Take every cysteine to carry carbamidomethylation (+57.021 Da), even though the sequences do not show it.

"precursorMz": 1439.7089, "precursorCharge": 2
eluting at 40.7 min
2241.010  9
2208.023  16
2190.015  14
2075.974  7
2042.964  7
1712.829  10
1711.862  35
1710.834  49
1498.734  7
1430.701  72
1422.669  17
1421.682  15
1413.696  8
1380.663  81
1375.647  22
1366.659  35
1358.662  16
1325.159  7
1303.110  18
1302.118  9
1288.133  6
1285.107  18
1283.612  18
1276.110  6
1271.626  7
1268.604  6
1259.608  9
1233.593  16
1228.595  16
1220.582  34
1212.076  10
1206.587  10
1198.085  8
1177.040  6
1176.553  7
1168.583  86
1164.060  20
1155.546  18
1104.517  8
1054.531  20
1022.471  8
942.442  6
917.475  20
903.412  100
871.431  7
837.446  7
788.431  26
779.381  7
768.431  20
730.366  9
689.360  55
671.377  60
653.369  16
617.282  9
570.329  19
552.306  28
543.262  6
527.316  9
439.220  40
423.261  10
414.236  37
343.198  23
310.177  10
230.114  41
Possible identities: {"(ac)-AWNKDRTQIAICPNNHEVHIYEK": 0.90}
Modified residues: acetylation on the N-terminus
Calculated mass: 2877.3980 Da
Precursor error: +1.8 ppm
Intensity explained: 44%
Bond coverage: 9 of 22
Fragment annotation:
- int TQI, 343.198
- int TQIA, 414.236
- y3, 439.220
- y4, 552.306
- y5, 689.360
- y6, 788.431
- y7, 917.475
- y8, 1054.531
- b19-NH3^2, 1155.546
- b19^2, 1164.060
- y9, 1168.583
- b20-NH3^2, 1212.076
- b20^2, 1220.582
- b21^2, 1302.118
- b22^2, 1366.659
- precursor-H2O^2, 1430.701
- b14, 1710.834
- b18, 2190.015

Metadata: The sample originates from Homo sapiens. Frag. method: HCD.